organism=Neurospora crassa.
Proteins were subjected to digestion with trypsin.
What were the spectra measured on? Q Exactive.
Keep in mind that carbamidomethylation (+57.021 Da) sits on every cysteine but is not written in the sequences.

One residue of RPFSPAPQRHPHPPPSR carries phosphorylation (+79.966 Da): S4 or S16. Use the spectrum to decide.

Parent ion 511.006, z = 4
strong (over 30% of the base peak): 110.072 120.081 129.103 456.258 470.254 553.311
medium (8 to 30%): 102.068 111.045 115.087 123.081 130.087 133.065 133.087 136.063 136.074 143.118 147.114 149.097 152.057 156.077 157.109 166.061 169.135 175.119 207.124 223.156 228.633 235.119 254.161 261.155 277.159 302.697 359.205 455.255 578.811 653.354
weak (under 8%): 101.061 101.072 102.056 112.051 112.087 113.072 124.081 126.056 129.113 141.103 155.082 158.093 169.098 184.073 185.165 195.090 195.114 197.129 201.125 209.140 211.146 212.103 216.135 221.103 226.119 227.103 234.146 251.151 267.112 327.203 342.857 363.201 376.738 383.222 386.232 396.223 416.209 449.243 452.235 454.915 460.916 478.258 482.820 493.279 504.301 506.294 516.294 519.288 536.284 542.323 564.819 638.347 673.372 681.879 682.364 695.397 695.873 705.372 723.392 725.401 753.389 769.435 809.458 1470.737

The position is S4, as in RPFS(+79.97)PAPQRHPHPPPSR. For y5^2+ at 277.159, y4 at 456.258 and y5 at 553.311, S4 gives a match and placement on S16 gives none.

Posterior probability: 99%
Ion assignments:
- 101.072: immonium Q
- 110.072: immonium H
- 112.087: immonium R-17
- 120.081: immonium F
- 129.113: a1
- 141.103: int PA-28
- 157.109: y1-18
- 158.093: y1-17
- 169.098: int PA
- 175.119: y1
- 195.114: int PP
- 207.124: int HP-28
- 226.119: int PQ
- 228.633: y4^2+
- 235.119: int HP
- 254.161: b2
- 277.159: y5^2+
- 359.205: y3
- 383.222: b3-18
- 456.258: y4
- 470.254: b4-98
- 536.284: y5-17
- 553.311: y5
- 578.811: b10-98^2+
- 638.347: b6-98
- 653.354: y11^2+
- 695.873: b12-98^2+
- 753.389: int PQRHPH